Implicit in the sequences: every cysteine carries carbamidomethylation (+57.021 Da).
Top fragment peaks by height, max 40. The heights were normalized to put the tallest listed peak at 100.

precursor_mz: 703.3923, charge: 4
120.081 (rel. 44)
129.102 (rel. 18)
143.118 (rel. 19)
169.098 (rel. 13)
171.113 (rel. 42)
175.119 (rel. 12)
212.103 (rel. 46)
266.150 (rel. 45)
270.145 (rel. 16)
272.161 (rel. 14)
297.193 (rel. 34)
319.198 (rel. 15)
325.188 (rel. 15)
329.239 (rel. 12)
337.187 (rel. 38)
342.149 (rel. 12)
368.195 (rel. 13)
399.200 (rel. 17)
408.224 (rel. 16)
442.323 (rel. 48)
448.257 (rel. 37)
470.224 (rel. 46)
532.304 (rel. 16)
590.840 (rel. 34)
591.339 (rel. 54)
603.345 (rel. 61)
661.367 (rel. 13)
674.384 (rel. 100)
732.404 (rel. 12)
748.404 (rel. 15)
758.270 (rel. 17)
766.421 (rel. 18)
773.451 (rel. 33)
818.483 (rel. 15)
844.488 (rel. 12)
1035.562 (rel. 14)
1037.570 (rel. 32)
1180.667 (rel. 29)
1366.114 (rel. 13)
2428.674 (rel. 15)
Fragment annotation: {"y3+": 319.20, "y6+": 532.30, "y7+": 603.35, "y8+": 674.38, "y9+": 773.45, "y10+": 844.49, "y14+": 1180.67, "y14++": 590.84, "b2+": 171.11, "b3+": 272.16, "b10+": 1037.57, "y1-H2O+": 129.10, "b5-H2O+": 448.26, "a2+": 143.12, "internal PA": 169.10, "internal PGG": 212.10, "internal PPA": 266.15, "internal TPA": 270.15, "internal PGGL": 325.19, "internal PPAA": 337.19, "internal PPM[+15.9949]": 342.15, "internal PPAAA": 408.22}
Best match: AVTPPM[+15.9949]PLLTPATPGGLPPAAAVAAAAATAK
ID confidence: 0.90
Chemical formula: C127H212N32O37S; Theoretical neutral mass: 2809.5412 Da; Backbone bonds with an ion: 10 of 30; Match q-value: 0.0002; Precursor neutral mass: 2809.540 Da

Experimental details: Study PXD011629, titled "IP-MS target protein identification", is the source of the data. Recorded for this sample: material: SDS-PAGE gel band of immunoprecipitate; treatment: immunoprecipitation with monoclonal antibody; extract: antibody pull-down, in-gel digest. The proteins underwent trypsin digestion. MS2 fragmentation method: HCD.